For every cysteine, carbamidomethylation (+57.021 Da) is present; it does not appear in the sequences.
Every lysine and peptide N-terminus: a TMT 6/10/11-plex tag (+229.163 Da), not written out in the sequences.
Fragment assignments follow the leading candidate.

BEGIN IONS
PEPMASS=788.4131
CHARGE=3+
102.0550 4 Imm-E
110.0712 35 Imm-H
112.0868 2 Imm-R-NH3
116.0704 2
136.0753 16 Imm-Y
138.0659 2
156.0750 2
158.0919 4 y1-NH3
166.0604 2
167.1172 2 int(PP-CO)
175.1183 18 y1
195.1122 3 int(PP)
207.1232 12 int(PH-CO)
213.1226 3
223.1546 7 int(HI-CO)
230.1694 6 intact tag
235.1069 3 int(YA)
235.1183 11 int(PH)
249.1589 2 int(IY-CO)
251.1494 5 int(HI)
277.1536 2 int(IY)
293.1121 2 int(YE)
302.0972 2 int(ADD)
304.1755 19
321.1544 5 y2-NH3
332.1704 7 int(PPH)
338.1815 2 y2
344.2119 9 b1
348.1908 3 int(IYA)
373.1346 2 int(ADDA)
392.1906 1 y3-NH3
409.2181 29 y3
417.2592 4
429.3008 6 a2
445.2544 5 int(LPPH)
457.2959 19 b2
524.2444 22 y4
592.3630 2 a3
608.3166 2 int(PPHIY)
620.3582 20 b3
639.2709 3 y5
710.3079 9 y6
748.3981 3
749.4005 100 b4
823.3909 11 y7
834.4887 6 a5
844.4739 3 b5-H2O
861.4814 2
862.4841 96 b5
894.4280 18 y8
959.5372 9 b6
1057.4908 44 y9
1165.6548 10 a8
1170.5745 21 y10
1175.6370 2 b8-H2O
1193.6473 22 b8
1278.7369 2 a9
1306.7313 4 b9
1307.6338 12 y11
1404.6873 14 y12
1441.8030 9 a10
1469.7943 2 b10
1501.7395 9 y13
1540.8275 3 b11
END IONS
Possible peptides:
#1 NIYELPPHIYAIADDAYR [near certain]
Mods: only the fixed ones; Calculated monoisotopic mass: 2362.2160 Da; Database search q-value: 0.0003; Organism: Nematostella vectensis; Stretches of unproven order: none

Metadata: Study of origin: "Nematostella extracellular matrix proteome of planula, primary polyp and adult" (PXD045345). The sample under study is from Nematostella vectensis. Experimental condition: material: decellularized mesoglea (extracellular matrix). Cleaved with trypsin. Instrument used: Q Exactive.